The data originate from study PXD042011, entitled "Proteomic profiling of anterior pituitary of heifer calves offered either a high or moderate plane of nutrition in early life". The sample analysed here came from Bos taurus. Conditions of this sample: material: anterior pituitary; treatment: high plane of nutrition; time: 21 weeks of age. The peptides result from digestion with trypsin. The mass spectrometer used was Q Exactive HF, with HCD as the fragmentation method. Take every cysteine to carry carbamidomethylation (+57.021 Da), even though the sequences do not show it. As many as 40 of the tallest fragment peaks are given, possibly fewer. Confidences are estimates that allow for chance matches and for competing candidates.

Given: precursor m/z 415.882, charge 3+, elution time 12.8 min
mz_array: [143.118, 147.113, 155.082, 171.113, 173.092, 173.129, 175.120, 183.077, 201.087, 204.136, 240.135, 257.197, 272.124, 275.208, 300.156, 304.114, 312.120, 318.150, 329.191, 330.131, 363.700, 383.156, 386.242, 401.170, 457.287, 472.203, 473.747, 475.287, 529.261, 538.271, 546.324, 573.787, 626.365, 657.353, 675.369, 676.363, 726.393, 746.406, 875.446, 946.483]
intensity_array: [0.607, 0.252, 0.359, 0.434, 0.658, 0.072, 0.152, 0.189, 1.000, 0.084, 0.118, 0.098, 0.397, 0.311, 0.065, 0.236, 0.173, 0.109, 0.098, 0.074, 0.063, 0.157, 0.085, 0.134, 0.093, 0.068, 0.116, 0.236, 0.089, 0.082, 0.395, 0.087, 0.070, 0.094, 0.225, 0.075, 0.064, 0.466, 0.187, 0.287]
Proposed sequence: VAEAEAEAAEKK (very high)
Modifications: none | Formula: C52H88N14O21 | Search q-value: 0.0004 | Protein: Pro-opiomelanocortin (POMC, P01190) | Taxon: Bos taurus | Observed mass: 1244.624 Da | Termini: one end was not made by the enzyme | Residues whose order the peaks leave open: A9-E10
Ions assigned:
  143.118 a2+
  147.113 y1+
  171.113 b2+
  173.092 int AE-CO
  183.077 int AE-H2O
  201.087 int AE
  257.197 y2-H2O+
  272.124 int AEA
  275.208 y2+
  300.156 b3+
  312.120 int EAE-H2O
  330.131 int EAE
  386.242 y3-H2O+
  401.170 int AEAE
  473.747 y9++
  475.287 y4+
  529.261 y10-H2O++
  538.271 y10++
  546.324 y5+
  573.787 y11++
  657.353 y6-H2O+
  675.369 y6+
  746.406 y7+
  875.446 y8+
  946.483 y9+